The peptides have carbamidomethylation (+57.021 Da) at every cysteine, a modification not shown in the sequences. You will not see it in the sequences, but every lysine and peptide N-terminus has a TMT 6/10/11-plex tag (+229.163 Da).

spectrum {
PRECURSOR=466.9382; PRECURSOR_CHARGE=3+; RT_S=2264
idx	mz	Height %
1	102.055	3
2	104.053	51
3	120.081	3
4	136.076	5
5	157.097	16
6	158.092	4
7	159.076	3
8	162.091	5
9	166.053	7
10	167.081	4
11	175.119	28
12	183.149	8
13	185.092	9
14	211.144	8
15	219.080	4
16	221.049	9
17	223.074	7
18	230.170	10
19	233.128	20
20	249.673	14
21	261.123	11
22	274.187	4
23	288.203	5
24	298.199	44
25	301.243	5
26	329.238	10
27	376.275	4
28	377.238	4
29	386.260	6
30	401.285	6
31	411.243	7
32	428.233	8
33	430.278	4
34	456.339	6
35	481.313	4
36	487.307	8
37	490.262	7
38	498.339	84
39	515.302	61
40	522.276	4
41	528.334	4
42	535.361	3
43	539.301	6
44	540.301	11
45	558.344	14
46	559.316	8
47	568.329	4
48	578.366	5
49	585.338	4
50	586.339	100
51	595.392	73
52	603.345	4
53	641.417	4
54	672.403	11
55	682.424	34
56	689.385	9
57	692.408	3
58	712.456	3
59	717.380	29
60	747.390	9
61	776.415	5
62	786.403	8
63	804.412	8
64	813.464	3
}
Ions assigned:
m/z 175.119: y1
m/z 288.203: y2
m/z 401.285: y3
m/z 498.339: y4
m/z 249.673: y4^2
m/z 595.392: y5
m/z 298.199: y5^2
m/z 682.424: y6
m/z 813.464: y7
m/z 329.238: b1
m/z 386.260: b2
m/z 515.302: b3
m/z 586.339: b4
m/z 717.380: b5
m/z 804.412: b6
m/z 158.092: y1-NH3
m/z 481.313: y4-NH3
m/z 578.366: y5-NH3
m/z 568.329: b4-H2O
m/z 786.403: b6-H2O
m/z 301.243: a1
m/z 487.307: a3
m/z 558.344: a4
m/z 689.385: a5
m/z 776.415: a6
m/z 157.097: SP-CO internal
m/z 167.081: SP-H2O internal
m/z 183.149: PL-CO internal
m/z 185.092: SP internal
m/z 211.144: PL internal
m/z 219.080: MS internal
m/z 102.055: immonium E
m/z 104.053: immonium M
m/z 230.170: intact tag
Interpretation: VGEAMSPPLIR (prob. 0.99)
Formula: C59[13C]4H108N15[15N]O17S
Calculated monoisotopic mass: 1397.7904 Da
Mass error: +1.7 ppm
Backbone bonds with an ion: 10 of 10
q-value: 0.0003
Measured neutral mass: 1397.793 Da

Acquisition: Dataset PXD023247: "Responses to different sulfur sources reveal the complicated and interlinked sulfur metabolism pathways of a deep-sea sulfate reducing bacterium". Derived from Oceanidesulfovibrio marinus. Digestion protease: trypsin. Instrument and fragmentation method: Q Exactive Plus, HCD.